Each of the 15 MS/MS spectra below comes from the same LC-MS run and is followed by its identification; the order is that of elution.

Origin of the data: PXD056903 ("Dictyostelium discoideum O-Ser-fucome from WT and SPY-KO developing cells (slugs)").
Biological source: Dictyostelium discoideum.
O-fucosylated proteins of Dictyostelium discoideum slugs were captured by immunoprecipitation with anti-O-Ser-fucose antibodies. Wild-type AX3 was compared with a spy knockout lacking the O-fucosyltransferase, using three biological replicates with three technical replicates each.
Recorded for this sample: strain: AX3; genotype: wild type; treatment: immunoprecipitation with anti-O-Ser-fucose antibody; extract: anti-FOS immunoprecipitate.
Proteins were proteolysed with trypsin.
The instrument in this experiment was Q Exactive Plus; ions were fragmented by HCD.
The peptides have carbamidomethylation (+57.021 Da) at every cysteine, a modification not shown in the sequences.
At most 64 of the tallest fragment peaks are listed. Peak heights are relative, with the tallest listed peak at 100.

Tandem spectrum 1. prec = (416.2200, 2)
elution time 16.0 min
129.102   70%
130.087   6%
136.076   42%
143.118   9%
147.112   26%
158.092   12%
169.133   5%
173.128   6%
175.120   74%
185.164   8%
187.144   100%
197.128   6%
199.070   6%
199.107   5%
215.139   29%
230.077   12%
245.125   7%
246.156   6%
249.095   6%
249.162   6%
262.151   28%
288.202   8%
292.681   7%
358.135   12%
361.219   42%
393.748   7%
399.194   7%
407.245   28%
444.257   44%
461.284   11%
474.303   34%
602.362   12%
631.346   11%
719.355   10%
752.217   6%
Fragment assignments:
175.120	y1
262.151	y2
361.219	y3
474.303	y4
602.362	y5
230.077	b2
358.135	b3
158.092	y1-NH3
245.125	y2-NH3
292.681	y5-H2O 2+
Best candidate: DNQLVSR [0.98]
Modifications: none | Monoisotopic mass: 830.4246 Da

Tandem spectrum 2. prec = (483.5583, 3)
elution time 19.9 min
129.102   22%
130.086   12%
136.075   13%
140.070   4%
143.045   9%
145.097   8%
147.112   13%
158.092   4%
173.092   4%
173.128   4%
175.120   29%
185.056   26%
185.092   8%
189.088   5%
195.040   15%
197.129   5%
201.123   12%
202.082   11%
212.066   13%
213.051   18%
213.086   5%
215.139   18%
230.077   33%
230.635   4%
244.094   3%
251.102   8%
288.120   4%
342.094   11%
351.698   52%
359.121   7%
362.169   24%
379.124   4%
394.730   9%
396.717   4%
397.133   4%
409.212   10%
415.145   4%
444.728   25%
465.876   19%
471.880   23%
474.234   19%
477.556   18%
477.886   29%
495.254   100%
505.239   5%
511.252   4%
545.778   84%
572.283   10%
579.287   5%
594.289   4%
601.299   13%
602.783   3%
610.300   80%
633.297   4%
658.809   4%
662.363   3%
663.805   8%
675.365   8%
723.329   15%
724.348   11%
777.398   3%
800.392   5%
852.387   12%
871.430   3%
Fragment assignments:
175.120	y1
230.635	y3 2+
351.698	y5 2+
409.212	y6 2+
444.728	y7 2+
495.254	y8 2+
545.778	y9 2+
610.300	y10 2+
230.077	b2
359.121	b3
158.092	y1-NH3
572.283	y4-NH3
800.392	y6-NH3
871.430	y7-NH3
601.299	y10-H2O 2+
658.809	y11-NH3 2+
212.066	b2-H2O
213.051	b2-NH3
342.094	b3-NH3
202.082	a2
477.556	precursor-H2O 3+
477.886	precursor-NH3 3+
145.097	int TA-CO
173.092	int TA
244.094	int NE
288.120	int TAD
Best candidate: DNETTADLERER [0.99]
Modifications: none | Monoisotopic mass: 1447.6539 Da

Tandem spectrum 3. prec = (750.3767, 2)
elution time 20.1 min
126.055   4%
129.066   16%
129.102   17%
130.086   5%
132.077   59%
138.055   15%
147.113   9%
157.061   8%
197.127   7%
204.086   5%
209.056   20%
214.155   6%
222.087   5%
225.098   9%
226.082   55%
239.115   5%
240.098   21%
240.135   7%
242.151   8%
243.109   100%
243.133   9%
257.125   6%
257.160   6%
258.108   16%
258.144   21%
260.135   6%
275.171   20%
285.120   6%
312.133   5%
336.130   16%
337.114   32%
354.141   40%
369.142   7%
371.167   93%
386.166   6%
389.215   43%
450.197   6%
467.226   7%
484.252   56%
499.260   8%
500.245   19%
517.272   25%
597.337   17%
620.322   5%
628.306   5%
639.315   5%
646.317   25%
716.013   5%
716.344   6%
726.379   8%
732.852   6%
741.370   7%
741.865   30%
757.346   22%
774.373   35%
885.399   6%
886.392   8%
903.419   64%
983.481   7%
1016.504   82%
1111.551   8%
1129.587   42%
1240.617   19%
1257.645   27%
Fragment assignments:
147.113	y1
275.171	y2
389.215	y3
517.272	y4
646.317	y5
774.373	y6
903.419	y7
1016.504	y8
1129.587	y9
1257.645	y10
243.109	b2
371.167	b3
484.252	b4
597.337	b5
726.379	b6
983.481	b8
1111.551	b9
129.102	y1-H2O
130.086	y1-NH3
257.160	y2-H2O
258.144	y2-NH3
499.260	y4-H2O
500.245	y4-NH3
628.306	y5-H2O
757.346	y6-NH3
885.399	y7-H2O
886.392	y7-NH3
1240.617	y10-NH3
620.322	y10-H2O 2+
225.098	b2-H2O
226.082	b2-NH3
354.141	b3-NH3
467.226	b4-NH3
741.370	precursor-H2O 2+
741.865	precursor-NH3 2+
214.155	int QL-CO
240.098	int EQ-H2O
242.151	int QL
243.133	int LE
257.125	int QQ
258.108	int EQ
386.166	int QEQ
Best candidate: NQQLLEQEQNQK [0.99]
Modifications: none | Monoisotopic mass: 1498.7376 Da

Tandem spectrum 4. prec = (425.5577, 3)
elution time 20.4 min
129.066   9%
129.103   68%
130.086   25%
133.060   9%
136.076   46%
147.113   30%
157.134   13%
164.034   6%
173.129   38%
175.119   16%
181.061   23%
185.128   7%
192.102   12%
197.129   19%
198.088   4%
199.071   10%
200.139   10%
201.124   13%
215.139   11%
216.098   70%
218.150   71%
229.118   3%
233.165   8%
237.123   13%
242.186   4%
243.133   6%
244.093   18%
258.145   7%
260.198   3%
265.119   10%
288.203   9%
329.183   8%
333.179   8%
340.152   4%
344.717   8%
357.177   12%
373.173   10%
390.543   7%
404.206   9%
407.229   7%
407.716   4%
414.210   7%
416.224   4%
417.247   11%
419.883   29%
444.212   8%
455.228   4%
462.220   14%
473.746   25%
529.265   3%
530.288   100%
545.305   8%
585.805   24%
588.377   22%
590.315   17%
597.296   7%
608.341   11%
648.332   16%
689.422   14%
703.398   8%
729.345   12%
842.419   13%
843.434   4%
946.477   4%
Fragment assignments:
147.113	y1
218.150	y2
333.179	y3
462.220	y4
590.315	y5
703.398	y6
946.477	y8
473.746	y8 2+
530.288	y9 2+
216.098	b2
329.183	b3
444.212	b4
407.229	b7 2+
529.265	b9 2+
129.103	y1-H2O
130.086	y1-NH3
200.139	y2-H2O
201.124	y2-NH3
407.716	y7-NH3 2+
585.805	y10-NH3 2+
198.088	b2-H2O
199.071	b2-NH3
419.883	precursor-NH3 3+
229.118	int ID
242.186	int IK
244.093	int DQ
258.145	int KE
357.177	int QID
373.173	int KED
Best candidate: SQIDQIKEDAK [0.99]
Modifications: none | Monoisotopic mass: 1273.6514 Da

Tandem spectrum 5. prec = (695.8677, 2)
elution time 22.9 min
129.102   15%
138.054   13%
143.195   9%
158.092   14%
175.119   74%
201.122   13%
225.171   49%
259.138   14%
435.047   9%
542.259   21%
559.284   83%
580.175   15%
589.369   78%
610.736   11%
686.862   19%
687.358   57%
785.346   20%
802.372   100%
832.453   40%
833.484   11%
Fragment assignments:
175.119	y1
589.369	y5
832.453	y7
559.284	b5
802.372	b7
158.092	y1-NH3
259.138	y2-NH3
542.259	b5-NH3
785.346	b7-NH3
686.862	precursor-H2O 2+
687.358	precursor-NH3 2+
201.122	int LS
Best candidate: RLSSDQDISLTR [0.90]
Modifications: none | Monoisotopic mass: 1389.7212 Da

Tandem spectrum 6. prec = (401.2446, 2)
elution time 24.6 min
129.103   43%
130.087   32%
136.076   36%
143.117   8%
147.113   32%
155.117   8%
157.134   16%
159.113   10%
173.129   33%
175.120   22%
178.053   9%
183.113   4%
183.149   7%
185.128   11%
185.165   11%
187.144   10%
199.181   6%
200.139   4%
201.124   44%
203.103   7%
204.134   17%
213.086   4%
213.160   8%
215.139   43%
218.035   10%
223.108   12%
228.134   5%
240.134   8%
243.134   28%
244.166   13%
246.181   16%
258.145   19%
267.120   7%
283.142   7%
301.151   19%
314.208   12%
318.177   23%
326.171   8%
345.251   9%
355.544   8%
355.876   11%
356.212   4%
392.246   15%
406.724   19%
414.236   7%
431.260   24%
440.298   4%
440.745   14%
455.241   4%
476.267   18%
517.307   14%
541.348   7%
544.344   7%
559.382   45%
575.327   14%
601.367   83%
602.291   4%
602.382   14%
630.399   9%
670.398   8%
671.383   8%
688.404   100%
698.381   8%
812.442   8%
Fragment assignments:
147.113	y1
204.134	y2
318.177	y3
431.260	y4
544.344	y5
601.367	y6
688.404	y7
201.124	b2
258.145	b3
129.103	y1-H2O
130.087	y1-NH3
301.151	y3-NH3
414.236	y4-NH3
670.398	y7-H2O
183.113	b2-H2O
240.134	b3-H2O
173.129	a2
392.246	precursor-H2O 2+
200.139	int LN-CO
228.134	int LN
Best candidate: LSGLLNGK [0.99]
Modifications: none | Monoisotopic mass: 800.4756 Da

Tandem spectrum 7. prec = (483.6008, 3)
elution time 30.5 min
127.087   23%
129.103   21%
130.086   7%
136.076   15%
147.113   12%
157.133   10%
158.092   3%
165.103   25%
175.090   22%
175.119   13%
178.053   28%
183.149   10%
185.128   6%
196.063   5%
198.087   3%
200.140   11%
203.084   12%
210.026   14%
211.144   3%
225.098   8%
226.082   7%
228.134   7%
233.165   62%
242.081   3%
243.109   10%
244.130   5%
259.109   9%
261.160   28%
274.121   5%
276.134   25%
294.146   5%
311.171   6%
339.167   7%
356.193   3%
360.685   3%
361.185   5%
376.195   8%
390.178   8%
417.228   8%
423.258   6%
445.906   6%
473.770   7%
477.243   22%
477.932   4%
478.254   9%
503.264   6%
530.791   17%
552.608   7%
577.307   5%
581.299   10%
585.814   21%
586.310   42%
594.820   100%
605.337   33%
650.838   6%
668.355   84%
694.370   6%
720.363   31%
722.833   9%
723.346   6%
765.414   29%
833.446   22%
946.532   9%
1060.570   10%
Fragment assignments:
175.119	y1
376.195	y3
477.243	y4
605.337	y5
720.363	y6
360.685	y6 2+
833.446	y7
417.228	y7 2+
946.532	y8
473.770	y8 2+
1060.570	y9
530.791	y9 2+
594.820	y10 2+
668.355	y11 2+
445.906	y11 3+
261.160	b2
503.264	b4
158.092	y1-NH3
586.310	y10-NH3 2+
585.814	b10-NH3 2+
233.165	a2
200.140	int NL-CO
228.134	int NL
243.109	int QN
244.130	int DK
276.134	int FQ
356.193	int QNL
390.178	int FQN
Best candidate: IFQNLLDKTNSR [0.99]
Modifications: none | Monoisotopic mass: 1447.7783 Da

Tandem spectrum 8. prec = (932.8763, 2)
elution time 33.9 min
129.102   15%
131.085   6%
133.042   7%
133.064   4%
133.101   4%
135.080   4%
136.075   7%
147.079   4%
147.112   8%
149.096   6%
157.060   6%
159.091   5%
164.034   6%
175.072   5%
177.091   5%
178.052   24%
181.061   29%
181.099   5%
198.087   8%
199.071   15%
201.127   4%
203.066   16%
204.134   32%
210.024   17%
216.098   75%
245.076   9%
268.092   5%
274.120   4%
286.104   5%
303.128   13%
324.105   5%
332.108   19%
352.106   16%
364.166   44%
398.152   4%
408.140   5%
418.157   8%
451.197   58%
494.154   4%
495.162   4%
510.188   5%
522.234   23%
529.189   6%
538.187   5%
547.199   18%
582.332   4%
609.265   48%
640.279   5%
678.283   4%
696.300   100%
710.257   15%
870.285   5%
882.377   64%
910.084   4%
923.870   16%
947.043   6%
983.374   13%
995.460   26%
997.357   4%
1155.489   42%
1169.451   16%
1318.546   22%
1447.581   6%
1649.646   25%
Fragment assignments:
147.112	y1
204.134	y2
364.166	y3
451.197	y4
522.234	y5
609.265	y6
696.300	y7
882.377	y8
995.460	y9
1155.489	y10
1318.546	y11
1447.581	y12
1649.646	y14
216.098	b2
303.128	b3
418.157	b4
547.199	b5
710.257	b6
870.285	b7
983.374	b8
1169.451	b9
129.102	y1-H2O
678.283	y7-H2O
198.087	b2-H2O
199.071	b2-NH3
286.104	b3-NH3
529.189	b5-H2O
923.870	precursor-H2O 2+
157.060	int SS-H2O
175.072	int SS
203.066	int SD
245.076	int DE
274.120	int CL
332.108	int SDE
408.140	int DEY
133.042	imm. C(cam)
136.075	imm. Y
159.091	imm. W
Best candidate: SQSDEYCLWSSASCGK [0.99]
Modifications: only the fixed ones | Monoisotopic mass: 1863.7404 Da

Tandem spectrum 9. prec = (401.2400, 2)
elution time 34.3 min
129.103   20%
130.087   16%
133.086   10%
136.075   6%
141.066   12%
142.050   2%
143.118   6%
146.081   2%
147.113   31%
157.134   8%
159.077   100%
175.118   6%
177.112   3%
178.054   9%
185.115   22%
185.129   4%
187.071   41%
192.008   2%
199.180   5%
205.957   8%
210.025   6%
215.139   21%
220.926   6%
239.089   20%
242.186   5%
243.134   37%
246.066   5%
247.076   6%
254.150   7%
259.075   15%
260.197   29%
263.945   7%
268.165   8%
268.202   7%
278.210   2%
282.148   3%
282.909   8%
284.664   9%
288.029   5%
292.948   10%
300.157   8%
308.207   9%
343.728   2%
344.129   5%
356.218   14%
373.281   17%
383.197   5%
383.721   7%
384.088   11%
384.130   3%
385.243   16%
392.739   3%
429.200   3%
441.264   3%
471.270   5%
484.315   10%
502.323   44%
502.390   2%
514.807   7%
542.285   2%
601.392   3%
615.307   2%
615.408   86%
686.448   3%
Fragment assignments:
147.113	y1
260.197	y2
373.281	y3
502.323	y4
615.408	y5
308.207	y5 2+
686.448	y6
343.728	y6 2+
187.071	b2
300.157	b3
429.200	b4
542.285	b5
129.103	y1-H2O
130.087	y1-NH3
242.186	y2-H2O
484.315	y4-H2O
282.148	b3-H2O
159.077	a2
157.134	int AL-CO
185.129	int AL
215.139	int LE-CO
243.134	int LE
356.218	int LEI
Best candidate: DALEILK [0.99]
Modifications: none | Monoisotopic mass: 800.4644 Da

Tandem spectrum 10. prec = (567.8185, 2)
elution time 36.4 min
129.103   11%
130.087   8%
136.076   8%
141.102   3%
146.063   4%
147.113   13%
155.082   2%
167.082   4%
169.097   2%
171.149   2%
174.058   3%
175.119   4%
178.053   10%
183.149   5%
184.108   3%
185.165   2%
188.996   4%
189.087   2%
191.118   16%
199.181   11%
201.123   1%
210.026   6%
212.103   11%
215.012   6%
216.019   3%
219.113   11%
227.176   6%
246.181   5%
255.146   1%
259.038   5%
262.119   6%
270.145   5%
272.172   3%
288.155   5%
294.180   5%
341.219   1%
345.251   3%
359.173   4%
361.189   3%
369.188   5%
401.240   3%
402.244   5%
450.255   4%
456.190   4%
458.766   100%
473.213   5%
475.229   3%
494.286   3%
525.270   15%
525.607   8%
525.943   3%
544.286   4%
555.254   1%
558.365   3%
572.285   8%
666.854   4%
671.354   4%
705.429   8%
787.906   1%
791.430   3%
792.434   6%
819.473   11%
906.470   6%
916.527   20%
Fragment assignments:
147.113	y1
246.181	y2
345.251	y3
558.365	y5
705.429	y6
819.473	y7
916.527	y8
458.766	y8 2+
494.286	y9 2+
219.113	b2
129.103	y1-H2O
130.087	y1-NH3
450.255	y8-NH3 2+
191.118	a2
141.102	int AP-CO
169.097	int AP
184.108	int PN-CO
212.103	int PN
262.119	int NF
359.173	int PNF
361.189	int FNV
473.213	int PNFN
475.229	int NFNV
572.285	int PNFNV
671.354	int PNFNVV
Best candidate: FAPNFNVVVK [0.99]
Modifications: none | Monoisotopic mass: 1133.6233 Da

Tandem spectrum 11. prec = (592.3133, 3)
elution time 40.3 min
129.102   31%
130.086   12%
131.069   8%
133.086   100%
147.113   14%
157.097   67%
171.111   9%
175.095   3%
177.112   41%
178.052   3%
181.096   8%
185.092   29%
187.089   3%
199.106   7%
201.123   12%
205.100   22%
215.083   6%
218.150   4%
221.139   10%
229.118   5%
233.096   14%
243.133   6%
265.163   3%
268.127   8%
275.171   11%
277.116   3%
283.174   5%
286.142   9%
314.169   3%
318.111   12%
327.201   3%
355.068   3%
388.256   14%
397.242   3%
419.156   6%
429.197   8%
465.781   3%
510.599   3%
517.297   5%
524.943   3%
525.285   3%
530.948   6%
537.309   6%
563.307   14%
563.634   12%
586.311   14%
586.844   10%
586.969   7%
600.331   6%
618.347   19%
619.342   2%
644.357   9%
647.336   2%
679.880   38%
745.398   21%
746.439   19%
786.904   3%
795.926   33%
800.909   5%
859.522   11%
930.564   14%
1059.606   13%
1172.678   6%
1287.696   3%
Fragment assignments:
147.113	y1
218.150	y2
275.171	y3
388.256	y4
517.297	y5
618.347	y6
746.439	y7
859.522	y8
930.564	y9
465.781	y9 2+
1059.606	y10
1172.678	y11
586.844	y11 2+
644.357	y12 2+
679.880	y13 2+
745.398	y14 2+
795.926	y15 2+
530.948	y15 3+
563.307	y16 3+
185.092	b2
286.142	b3
129.102	y1-H2O
130.086	y1-NH3
201.123	y2-NH3
600.331	y6-H2O
268.127	b3-H2O
157.097	a2
586.311	precursor-H2O 3+
171.111	int IG
181.096	int PT-H2O
199.106	int PT
205.100	int TM-CO
215.083	int TM-H2O
229.118	int DI
233.096	int TM
243.133	int IE
314.169	int IEA
318.111	int MAD
419.156	int TMAD
429.197	int ADIE
Best candidate: SPTMADIEALKTEIGAK [0.99]
Modifications: none | Monoisotopic mass: 1773.9183 Da

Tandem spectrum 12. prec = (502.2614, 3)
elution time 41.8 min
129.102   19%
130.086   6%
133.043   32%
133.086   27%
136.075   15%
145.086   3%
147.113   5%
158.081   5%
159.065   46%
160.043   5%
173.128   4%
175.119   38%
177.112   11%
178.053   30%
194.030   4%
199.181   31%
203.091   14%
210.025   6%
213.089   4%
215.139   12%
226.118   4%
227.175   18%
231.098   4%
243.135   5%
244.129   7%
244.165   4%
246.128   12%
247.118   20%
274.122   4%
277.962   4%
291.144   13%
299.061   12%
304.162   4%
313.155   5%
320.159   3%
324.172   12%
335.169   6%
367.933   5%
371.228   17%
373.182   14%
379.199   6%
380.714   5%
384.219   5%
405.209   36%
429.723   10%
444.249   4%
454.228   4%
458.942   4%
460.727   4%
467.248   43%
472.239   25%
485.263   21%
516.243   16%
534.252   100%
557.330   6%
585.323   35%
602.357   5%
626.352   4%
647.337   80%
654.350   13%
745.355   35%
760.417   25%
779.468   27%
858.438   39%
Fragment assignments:
175.119	y1
304.162	y2
405.209	y3
534.252	y4
647.337	y5
324.172	y5 2+
760.417	y6
380.714	y6 2+
460.727	y7 2+
244.129	b2
472.239	b4
585.323	b5
745.355	b6
373.182	b6 2+
858.438	b7
429.723	b7 2+
516.243	y4-H2O
226.118	b2-H2O
454.228	b4-H2O
444.249	a4
557.330	a5
199.181	int IL-CO
213.089	int ET-H2O
215.139	int LE-CO
227.175	int IL
231.098	int ET
243.135	int LE
246.128	int LC-CO
274.122	int LC
133.043	imm. C(cam)
Best candidate: KDDILCLLETER [0.99]
Modifications: only the fixed ones | Monoisotopic mass: 1503.7603 Da

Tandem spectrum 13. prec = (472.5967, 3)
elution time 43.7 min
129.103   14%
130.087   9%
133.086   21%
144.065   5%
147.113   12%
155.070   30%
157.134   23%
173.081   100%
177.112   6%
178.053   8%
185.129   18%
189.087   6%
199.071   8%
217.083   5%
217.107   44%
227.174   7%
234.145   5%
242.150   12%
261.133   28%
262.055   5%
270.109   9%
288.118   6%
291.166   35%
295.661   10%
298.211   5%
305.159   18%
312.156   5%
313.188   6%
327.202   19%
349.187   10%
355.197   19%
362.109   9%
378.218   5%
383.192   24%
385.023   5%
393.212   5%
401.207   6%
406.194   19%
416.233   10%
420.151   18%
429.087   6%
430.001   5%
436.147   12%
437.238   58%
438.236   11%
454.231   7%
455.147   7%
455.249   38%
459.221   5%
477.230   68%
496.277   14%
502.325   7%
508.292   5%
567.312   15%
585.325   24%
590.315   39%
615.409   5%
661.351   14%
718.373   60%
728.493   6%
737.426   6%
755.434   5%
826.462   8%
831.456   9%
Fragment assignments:
147.113	y1
234.145	y2
291.166	y3
406.194	y4
477.230	y5
590.315	y6
295.661	y6 2+
661.351	y7
718.373	y8
831.456	y9
416.233	y9 2+
508.292	y11 2+
217.083	b2
288.118	b3
401.207	b4
585.325	b6
755.434	b8
826.462	b9
129.103	y1-H2O
130.087	y1-NH3
459.221	y5-H2O
199.071	b2-H2O
270.109	b3-H2O
383.192	b4-H2O
496.277	b5-H2O
567.312	b6-H2O
737.426	b8-H2O
189.087	a2
157.134	int AI-CO
185.129	int AI
227.174	int IL
242.150	int ALG
298.211	int AIL
313.188	int ALGA
Best candidate: ESAILALGAIADGSK [0.99]
Modifications: none | Monoisotopic mass: 1414.7668 Da

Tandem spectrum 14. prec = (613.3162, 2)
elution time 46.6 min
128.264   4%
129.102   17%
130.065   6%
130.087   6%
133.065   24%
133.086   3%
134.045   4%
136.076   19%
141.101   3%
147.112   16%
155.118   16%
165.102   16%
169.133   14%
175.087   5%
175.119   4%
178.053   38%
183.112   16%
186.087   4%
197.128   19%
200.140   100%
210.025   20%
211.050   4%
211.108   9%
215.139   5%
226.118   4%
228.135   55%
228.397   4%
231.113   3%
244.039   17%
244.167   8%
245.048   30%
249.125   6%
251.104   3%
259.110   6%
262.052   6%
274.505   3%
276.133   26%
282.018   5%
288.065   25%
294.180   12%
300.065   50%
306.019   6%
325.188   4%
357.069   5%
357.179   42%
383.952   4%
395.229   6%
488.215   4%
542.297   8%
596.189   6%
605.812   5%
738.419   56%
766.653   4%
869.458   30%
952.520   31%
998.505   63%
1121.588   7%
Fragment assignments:
147.112	y1
294.180	y2
395.229	y3
542.297	y4
738.419	y6
869.458	y7
998.505	y8
228.135	b2
357.179	b3
488.215	b4
129.102	y1-H2O
130.087	y1-NH3
211.108	b2-NH3
200.140	a2
169.133	int PV-CO
197.128	int PV
231.113	int FT-H2O
249.125	int FT
Best candidate: NLEMPVFTFK [0.99]
Modifications: none | Monoisotopic mass: 1224.6213 Da

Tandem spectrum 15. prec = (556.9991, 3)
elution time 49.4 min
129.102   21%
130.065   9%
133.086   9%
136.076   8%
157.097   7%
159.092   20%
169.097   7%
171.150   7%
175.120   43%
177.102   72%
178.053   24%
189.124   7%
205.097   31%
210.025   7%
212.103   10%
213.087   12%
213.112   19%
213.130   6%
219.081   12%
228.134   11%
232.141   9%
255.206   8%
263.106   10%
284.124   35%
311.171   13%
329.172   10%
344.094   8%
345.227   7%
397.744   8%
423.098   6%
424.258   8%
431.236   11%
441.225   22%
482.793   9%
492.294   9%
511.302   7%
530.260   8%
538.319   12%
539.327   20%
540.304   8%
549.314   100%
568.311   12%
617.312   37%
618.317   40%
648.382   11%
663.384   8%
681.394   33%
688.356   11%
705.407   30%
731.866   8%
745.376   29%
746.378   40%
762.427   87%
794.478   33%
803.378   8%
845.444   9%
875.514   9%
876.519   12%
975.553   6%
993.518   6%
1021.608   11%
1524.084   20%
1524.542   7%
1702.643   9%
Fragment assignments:
175.120	y1
232.141	y2
345.227	y3
492.294	y4
549.314	y5
648.382	y6
705.407	y7
762.427	y8
875.514	y9
568.311	b5
681.394	b6
794.478	b7
397.744	b7 2+
482.793	b9 2+
1021.608	b10
511.302	b10 2+
169.097	b3-H2O 2+
663.384	b6-H2O
228.134	int LGG
311.171	int PNV
424.258	int PNVL
Best candidate: (ac)-SKPNVLILGGVGFIGR [0.99]
Modifications: acetylation on the N-terminus | Monoisotopic mass: 1667.9723 Da